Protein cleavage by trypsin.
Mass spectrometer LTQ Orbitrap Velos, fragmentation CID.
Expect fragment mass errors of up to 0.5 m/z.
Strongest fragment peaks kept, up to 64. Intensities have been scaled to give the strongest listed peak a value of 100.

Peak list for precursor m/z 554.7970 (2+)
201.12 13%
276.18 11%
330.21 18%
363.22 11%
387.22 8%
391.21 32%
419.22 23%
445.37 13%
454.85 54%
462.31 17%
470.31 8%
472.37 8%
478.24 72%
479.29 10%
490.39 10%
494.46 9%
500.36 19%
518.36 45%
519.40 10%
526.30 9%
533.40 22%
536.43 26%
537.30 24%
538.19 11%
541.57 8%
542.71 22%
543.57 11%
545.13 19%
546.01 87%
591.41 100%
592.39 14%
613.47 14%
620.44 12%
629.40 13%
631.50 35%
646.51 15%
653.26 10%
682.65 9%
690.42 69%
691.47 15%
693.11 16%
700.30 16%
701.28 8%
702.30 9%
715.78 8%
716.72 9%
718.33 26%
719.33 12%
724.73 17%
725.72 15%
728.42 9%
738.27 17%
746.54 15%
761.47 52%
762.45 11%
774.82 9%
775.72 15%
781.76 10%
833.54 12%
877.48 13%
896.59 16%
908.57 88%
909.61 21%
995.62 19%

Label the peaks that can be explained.
m/z 201.12: b2
m/z 276.18: y2
m/z 330.21: b3-H2O
m/z 391.21: y3
m/z 419.22: b4
m/z 454.85: y8²⁺
m/z 478.24: y4
m/z 479.29: y4+i
m/z 500.36: b5-H2O
m/z 518.36: b5
m/z 519.40: b5+i
m/z 546.01: parent-H2O²⁺
m/z 591.41: y5
m/z 592.39: y5+i
m/z 613.47: b6-H2O
m/z 631.50: b6
m/z 690.42: y6
m/z 691.47: y6+i
m/z 761.47: y7
m/z 762.45: y7+i
m/z 833.54: b8
m/z 908.57: y8
m/z 909.61: y8+i
m/z 995.62: y9

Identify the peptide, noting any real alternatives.
LSFAVLSDEK (99%)

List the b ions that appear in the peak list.
b2, b4, b5, b6 and b8.

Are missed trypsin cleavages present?
None present.